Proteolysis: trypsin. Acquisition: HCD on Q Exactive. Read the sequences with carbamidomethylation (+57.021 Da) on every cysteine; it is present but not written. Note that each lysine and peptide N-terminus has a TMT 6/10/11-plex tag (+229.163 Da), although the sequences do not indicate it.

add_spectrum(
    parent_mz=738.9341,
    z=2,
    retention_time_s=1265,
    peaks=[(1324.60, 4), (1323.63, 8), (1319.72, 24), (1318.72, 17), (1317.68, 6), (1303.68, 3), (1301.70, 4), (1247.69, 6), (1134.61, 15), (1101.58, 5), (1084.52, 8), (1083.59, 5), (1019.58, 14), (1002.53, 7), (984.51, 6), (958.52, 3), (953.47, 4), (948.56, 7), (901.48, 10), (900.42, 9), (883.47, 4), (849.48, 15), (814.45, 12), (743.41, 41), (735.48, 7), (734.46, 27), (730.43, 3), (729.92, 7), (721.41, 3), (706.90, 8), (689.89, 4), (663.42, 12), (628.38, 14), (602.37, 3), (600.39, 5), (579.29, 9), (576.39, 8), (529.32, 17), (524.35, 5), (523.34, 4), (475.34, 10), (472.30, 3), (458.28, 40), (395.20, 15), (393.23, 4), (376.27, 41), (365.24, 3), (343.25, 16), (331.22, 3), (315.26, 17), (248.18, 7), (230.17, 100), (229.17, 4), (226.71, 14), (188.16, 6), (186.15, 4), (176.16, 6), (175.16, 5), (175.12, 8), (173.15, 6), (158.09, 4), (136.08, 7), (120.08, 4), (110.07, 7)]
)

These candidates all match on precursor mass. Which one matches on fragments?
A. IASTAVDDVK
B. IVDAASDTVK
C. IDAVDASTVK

Result: C, IDAVDASTVK. Series b and y, matched ions: 7 for A, 10 for B and 18 for C.

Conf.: 0.99
Fragment ions:
  376.27 y1 +K
  475.34 y2 +V
  576.39 y3 +T
  663.42 y4 +S
  734.46 y5 +A
  849.48 y6 +D
  948.56 y7 +V
  1019.58 y8 +A
  1134.61 y9 +D
  343.25 b1 +I
  458.28 b2 +D
  529.32 b3 +A
  628.38 b4 +V
  743.41 b5 +D
  814.45 b6 +A
  901.48 b7 +S
  1002.53 b8 +T
  1101.58 b9 +V
  883.47 b7-H2O
  984.51 b8-H2O
  1083.59 b9-H2O
  315.26 a1
  600.39 a4
  729.92 parent-H2O++
  230.17 intact tag
  730.43 parent-H2O++ 13C